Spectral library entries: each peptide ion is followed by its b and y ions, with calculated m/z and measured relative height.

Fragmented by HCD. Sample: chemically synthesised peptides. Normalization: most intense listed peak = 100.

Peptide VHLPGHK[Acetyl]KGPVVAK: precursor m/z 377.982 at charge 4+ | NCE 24
147.113	25 y1
159.113	2 y3 2+
218.150	29 y2
237.135	67 b2
257.173	11 y5 2+
285.684	5 y6 2+
313.856	3 b8 3+
317.218	42 y3
321.180	5 b6 2+
332.863	6 b9 3+
335.878	16 y9 3+
349.732	2 y7 2+
350.219	34 b3
354.885	2 y10 3+
365.214	19 b10 3+
387.236	70 y11 3+
398.237	18 b11 3+
406.232	3 b7 2+
416.287	16 y4
424.931	63 y12 3+
431.259	5 b12 3+
434.784	28 y8 2+
470.280	4 b8 2+
470.617	82 y13 3+
498.791	9 b9 2+
503.314	14 y9 2+
504.293	6 b5
513.340	8 y5
531.825	18 y10 2+
547.317	6 b10 2+
570.361	14 y6
580.351	100 y11 2+
596.851	14 b11 2+
636.893	6 y12 2+
646.385	3 b12 2+
698.456	6 y7
868.561	2 y8

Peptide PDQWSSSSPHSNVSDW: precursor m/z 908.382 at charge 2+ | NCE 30
205.097	15 y1
213.087	29 b2
320.124	9 y2
341.146	100 b3
407.156	12 y3
527.225	11 b4
614.257	15 b5
655.773	8 b12 2+
705.308	12 b13 2+
806.337	15 b15 2+
844.358	9 y7
941.411	35 y8
1028.443	10 y9
1115.475	10 y10
1202.507	12 y11
1289.539	26 y12

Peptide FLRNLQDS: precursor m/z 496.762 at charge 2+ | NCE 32
106.050	44 y1
221.077	63 y2
261.160	15 b2
266.156	4 b4 2+
322.698	18 b5 2+
349.135	5 y3
366.685	2 y6 2+
386.727	7 b6 2+
417.261	24 b3
423.227	3 y7 2+
444.240	6 b7 2+
531.304	69 b4
644.388	92 b5
732.363	43 y6
772.446	100 b6
845.448	19 y7
887.473	31 b7

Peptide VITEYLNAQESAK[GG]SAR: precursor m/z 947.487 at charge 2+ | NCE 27
213.160	22 b2
333.188	30 y3
443.250	16 b4
575.326	12 y4
588.292	14 y10 2+
606.313	30 b5
646.363	10 y5
726.365	10 y12 2+
733.395	22 y6
790.887	10 y13 2+
833.440	11 b7
841.411	41 y14 2+
862.438	34 y7
897.953	7 y15 2+
904.477	11 b8
990.496	53 y8
1061.533	62 y9
1175.576	100 y10
1288.660	48 y11
1451.724	28 y12
1681.814	10 y14

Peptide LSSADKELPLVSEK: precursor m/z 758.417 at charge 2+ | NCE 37
147.113	54 y1
201.123	20 b2
276.155	23 y2
288.155	2 b3
363.187	87 y3
462.256	34 y4
471.251	7 b9 2+
474.219	11 b5
521.811	3 y9 2+
575.340	5 y5
579.324	4 y10 2+
602.314	9 b6
658.359	12 y12 2+
672.393	100 y6
701.875	14 y13 2+
731.357	33 b7
785.477	33 y7
844.441	34 b8
914.519	31 y8
941.494	11 b9
1042.614	12 y9
1054.578	18 b10
1157.641	21 y10
1228.678	3 y11
1315.710	3 y12

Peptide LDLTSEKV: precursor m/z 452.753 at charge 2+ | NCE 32
118.086	20 y1
229.118	100 b2
246.181	75 y2
342.202	9 b3
375.224	17 y3
462.256	66 y4
563.304	80 y5
676.388	83 y6
791.415	91 y7

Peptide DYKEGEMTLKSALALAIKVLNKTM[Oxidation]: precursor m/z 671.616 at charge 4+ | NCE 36
166.053	63 y1
267.101	65 y2
279.098	17 b2
361.199	3 y6 2+
395.196	28 y3
407.193	9 b3
425.247	65 y7 2+
477.697	5 b8 2+
481.789	18 y8 2+
509.239	55 y4
513.257	3 b14 3+
517.307	12 y9 2+
536.235	28 b4
539.664	14 y15 3+
573.849	9 y10 2+
577.358	6 y16 3+
593.257	5 b5
609.368	15 y11 2+
611.041	5 y17 3+
622.323	85 y5
641.803	8 b11 2+
654.721	15 y18 3+
665.910	14 y12 2+
677.321	11 b12 2+
688.047	9 b19 3+
697.735	3 y19 3+
701.429	14 y13 2+
716.743	35 y20 3+
721.391	100 y6
722.299	8 b6
733.863	8 b13 2+
744.945	63 y14 2+
759.757	68 y21 3+
769.382	29 b14 2+
802.455	40 y22 3+
808.992	28 y15 2+
825.924	18 b15 2+
840.136	3 b23 3+
849.486	42 y7
853.340	8 b7
861.443	23 b16 2+
865.534	6 y16 2+
916.058	5 y17 2+
917.985	6 b17 2+
954.387	8 b8
962.570	9 y8
1033.607	8 y9
1067.471	12 b9

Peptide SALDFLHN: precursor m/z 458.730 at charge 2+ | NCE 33
133.061	3 y1
159.076	45 b2
270.120	100 y2
272.160	2 b3
383.204	18 y3
530.272	24 y4
645.299	57 y5
758.383	24 y6
829.420	3 y7

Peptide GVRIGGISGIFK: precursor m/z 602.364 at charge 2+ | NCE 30
147.113	46 y1
157.097	2 b2
294.181	86 y2
313.198	9 b3
399.235	10 b9 2+
407.265	3 y3
455.777	2 b10 2+
464.287	5 y4
551.319	9 y5
653.409	9 b7
740.441	6 b8
778.446	9 y8
797.463	61 b9
891.530	6 y9
910.547	100 b10
1057.615	52 b11